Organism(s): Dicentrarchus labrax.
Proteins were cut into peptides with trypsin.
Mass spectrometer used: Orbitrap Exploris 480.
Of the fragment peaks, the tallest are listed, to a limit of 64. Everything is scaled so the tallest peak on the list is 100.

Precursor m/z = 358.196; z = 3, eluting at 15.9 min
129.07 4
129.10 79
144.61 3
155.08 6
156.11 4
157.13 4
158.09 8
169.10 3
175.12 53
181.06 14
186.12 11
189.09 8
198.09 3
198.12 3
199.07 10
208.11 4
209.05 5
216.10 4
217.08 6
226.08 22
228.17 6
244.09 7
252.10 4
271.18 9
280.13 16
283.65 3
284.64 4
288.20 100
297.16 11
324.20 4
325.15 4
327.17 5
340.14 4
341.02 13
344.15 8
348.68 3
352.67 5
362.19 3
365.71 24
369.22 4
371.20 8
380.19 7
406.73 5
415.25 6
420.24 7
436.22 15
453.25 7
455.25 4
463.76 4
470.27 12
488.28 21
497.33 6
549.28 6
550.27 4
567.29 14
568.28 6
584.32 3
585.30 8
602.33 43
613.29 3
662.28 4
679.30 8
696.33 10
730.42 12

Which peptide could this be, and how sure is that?
ENVKNEALR (0.99)

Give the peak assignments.
144.61 y2++; 158.09 y1-NH3; 175.12 y1; 216.10 a2; 226.08 b2-H2O; 228.17 VK internal; 244.09 b2; 271.18 y2-NH3; 284.64 b5-NH3++; 288.20 y2; 325.15 b3-H2O; 365.71 y6++; 406.73 y7-NH3++; 415.25 y7++; 453.25 b4-H2O; 463.76 y8-NH3++; 470.27 y4-H2O; 488.28 y4; 567.29 b5-H2O; 584.32 y5-H2O; 585.30 b5; 602.33 y5; 696.33 b6-H2O; 730.42 y6